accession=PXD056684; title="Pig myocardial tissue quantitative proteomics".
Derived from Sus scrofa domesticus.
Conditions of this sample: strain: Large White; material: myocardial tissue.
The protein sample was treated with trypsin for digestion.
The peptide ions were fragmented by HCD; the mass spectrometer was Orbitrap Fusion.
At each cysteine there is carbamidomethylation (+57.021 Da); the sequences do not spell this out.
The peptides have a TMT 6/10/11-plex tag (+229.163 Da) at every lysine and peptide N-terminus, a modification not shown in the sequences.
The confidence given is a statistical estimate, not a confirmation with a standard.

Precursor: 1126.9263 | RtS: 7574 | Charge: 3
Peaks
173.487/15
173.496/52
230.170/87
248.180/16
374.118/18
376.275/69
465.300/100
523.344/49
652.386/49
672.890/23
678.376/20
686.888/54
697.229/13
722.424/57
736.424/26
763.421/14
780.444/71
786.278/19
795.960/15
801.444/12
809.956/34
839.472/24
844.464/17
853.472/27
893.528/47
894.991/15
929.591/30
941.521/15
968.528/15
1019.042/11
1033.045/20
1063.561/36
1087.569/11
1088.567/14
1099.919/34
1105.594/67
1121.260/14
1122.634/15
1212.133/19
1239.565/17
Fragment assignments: 376.28 -> y1 +K, 523.34 -> y2 +F, 652.39 -> y3 +E, 780.44 -> y4 +Q, 893.53 -> y5 +I, 1122.63 -> y7 +TQ, 929.59 -> b4, 465.30 -> b4++, 686.89 -> b9++, 736.42 -> b10++ +V, 809.96 -> b11++ +F, 853.47 -> b12++ +S, 763.42 -> y4-NH3, 678.38 -> b9-NH3++, 801.44 -> b11-NH3++, 844.46 -> b12-H2O++, 1105.59 -> precursor-CH4SO+++, 1121.26 -> precursor-NH3+++, 230.17 -> whole tag
Putative peptide: KRADGANSNVFSM(+15.99)FEQTQIQEFK 99%
PTMs: oxidation on M13
Chemical formula: C140[13C]12H239N36[15N]3O45S
Calculated monoisotopic mass: 3377.7647 Da
Share of listed intensity explained: 64%
From protein: MYL2 (MYL2, Q8MHY0)
Position in protein: 8-30
Neutral mass: 3377.757 Da